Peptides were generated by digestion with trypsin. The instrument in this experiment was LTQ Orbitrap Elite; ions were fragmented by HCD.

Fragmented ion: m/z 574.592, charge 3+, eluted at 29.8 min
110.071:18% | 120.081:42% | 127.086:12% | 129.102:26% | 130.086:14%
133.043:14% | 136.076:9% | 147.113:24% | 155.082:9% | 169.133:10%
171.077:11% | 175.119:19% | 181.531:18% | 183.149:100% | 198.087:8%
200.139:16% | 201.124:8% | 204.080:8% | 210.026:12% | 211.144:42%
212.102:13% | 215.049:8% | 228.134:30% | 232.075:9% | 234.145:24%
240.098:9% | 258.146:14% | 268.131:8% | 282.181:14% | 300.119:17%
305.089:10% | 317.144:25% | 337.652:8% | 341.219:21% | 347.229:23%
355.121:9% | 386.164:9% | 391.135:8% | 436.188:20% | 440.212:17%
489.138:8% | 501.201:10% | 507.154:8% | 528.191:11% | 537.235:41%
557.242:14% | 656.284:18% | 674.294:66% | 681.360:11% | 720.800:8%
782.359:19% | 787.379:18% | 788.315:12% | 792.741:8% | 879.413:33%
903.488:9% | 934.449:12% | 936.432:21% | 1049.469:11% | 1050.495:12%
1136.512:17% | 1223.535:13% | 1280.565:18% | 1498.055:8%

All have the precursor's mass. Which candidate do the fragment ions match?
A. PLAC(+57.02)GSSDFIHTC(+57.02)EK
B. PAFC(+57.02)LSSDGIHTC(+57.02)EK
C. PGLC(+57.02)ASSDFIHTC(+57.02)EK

A fits best. Totals of matched b and y ions: 15 for A, 6 for B and 12 for C.

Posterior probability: 0.99
Ions assigned: 110.07 = immonium H, 120.08 = immonium F, 129.10 = y1-H2O, 130.09 = y1-NH3, 133.04 = immonium C(cam), 147.11 = y1, 183.15 = a2, 204.08 = int. AC(+57.02)-CO, 211.14 = b2, 232.08 = int. AC(+57.02), 258.15 = y2-H2O, 282.18 = b3, 337.65 = y5++, 436.19 = y3, 528.19 = int. HTC(+57.02)E, 537.24 = y4, 656.28 = y5-H2O, 674.29 = y5, 720.80 = y12++, 787.38 = y6, 788.32 = b8, 934.45 = y7, 1049.47 = y8, 1136.51 = y9, 1223.54 = y10, 1280.57 = y11